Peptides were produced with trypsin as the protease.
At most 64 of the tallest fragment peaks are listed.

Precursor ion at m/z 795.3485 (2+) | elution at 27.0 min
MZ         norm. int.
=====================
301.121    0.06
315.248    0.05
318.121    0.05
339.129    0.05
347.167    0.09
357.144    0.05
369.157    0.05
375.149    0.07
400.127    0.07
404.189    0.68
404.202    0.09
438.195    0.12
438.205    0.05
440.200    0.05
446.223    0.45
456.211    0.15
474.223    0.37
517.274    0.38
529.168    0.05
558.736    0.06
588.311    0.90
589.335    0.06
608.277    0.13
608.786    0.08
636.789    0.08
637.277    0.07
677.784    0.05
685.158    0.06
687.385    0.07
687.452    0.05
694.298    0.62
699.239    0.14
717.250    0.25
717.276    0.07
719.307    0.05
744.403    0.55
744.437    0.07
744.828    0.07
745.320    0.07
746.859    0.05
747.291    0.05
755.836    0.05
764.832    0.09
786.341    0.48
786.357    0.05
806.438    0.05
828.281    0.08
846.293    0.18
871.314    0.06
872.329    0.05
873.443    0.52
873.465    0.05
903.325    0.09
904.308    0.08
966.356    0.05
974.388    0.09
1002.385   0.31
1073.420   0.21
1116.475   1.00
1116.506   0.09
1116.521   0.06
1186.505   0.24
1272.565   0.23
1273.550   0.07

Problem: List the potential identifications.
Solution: TTDGVY(+79.97)EGVAIGGDR
Estimated confidence: very high, 99%

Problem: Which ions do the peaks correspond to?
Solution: 1116.48 is y10+, 588.31 is y6+, 404.19 is y4+, 694.30 is y13++, 744.40 is y8+, 873.44 is y9+, 786.34 is p-H2O++, 446.22 is a5+, 517.27 is y5+, 474.22 is b5+, 1002.39 is b9+, 717.25 is b6+, 1186.51 is b11+, 1272.57 is y12+, 1073.42 is b10+, 846.29 is b7+, 456.21 is b5-H2O+, 699.24 is b6-H2O+, 608.28 is y11++, 903.33 is b8+, 347.17 is y3+, 974.39 is a9+, 828.28 is b7-H2O+, 636.79 is y12++, 744.83 is y14++, 400.13 is int GVY(+79.97), 687.39 is y7+, 375.15 is b4+, 558.74 is y10++, 529.17 is int GVY(+79.97)E, 357.14 is b4-H2O+